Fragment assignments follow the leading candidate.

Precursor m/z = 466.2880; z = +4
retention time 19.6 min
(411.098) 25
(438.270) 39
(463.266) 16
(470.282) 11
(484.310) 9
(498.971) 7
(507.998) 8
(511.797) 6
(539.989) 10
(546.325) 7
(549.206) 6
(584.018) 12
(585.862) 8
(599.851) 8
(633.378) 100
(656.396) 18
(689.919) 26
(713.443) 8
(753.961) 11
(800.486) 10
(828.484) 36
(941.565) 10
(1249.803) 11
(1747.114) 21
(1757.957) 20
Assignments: {"y11^2": 633.38, "y4": 438.27, "y12^2": 689.92, "y13^2": 753.96, "b4": 484.31}
Ranked matches: {"LLEKIPSKRPYVPPPK": 0.90}
Molecular formula: C89H148N22O21; Theoretical neutral mass: 1861.1189 Da; Bond coverage: 4 of 15

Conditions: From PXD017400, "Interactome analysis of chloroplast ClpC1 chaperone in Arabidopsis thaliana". Sample species: Arabidopsis thaliana. Recorded for this sample: material: rosette leaf, StrepTactin affinity eluate. Enzyme: trypsin. The instrument used was Q Exactive.